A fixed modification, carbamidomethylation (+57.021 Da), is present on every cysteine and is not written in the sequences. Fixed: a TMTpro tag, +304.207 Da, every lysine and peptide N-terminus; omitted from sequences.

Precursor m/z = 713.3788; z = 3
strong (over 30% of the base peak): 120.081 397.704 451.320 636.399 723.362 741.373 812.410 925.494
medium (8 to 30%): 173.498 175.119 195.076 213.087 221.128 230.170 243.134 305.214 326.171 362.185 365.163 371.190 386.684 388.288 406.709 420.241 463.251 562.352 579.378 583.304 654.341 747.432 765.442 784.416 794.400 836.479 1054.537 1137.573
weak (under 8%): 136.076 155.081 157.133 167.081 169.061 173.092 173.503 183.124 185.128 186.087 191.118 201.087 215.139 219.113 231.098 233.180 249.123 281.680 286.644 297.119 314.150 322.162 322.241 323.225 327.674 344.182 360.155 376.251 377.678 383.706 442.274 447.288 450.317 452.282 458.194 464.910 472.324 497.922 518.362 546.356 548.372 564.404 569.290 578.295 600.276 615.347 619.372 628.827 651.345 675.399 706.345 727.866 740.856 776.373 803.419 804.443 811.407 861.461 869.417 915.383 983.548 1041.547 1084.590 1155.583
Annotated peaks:
120.081	Imm-F
136.076	Imm-Y
157.133	int AL-CO
173.092	int AE-CO
185.128	int AL
186.087	int GQ
191.118	int FA-CO
201.087	int AE
213.087	int ET-H2O
215.139	int LE-CO
219.113	int FA
221.128	int TF-CO
231.098	int ET
243.134	int LE
249.123	int TF
281.680	y2-NH3^2+
305.214	cleaved tag
326.171	int LET-H2O
344.182	int LET
420.241	b1
451.320	y1
562.352	y2-NH3
579.378	y2
583.304	b2
619.372	y3-NH3
636.399	y3
654.341	b3
723.362	b4-H2O
741.373	b4
747.432	y4-H2O
765.442	y4
784.416	a5
794.400	b5-H2O
812.410	b5
836.479	y5
925.494	b6
983.548	y6
1054.537	b7
1084.590	y7
1137.573	b8-H2O
1155.583	b8
First choice: DYASALETFAEGQK
Match probability: 0.99
Lower-ranked matches: none close
Chemical formula: C83[13C]14H150N18[15N]4O31 | Theoretical neutral mass: 2137.1188 Da | Matched intensity: 64% | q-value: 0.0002 | Neutral mass: 2137.115 Da

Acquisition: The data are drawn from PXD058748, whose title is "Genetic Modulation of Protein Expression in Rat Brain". Source organism: Rattus norvegicus. Conditions of this sample: material: whole brain. The proteins underwent trypsin digestion. Spectra from Orbitrap Fusion, fragmentation method HCD.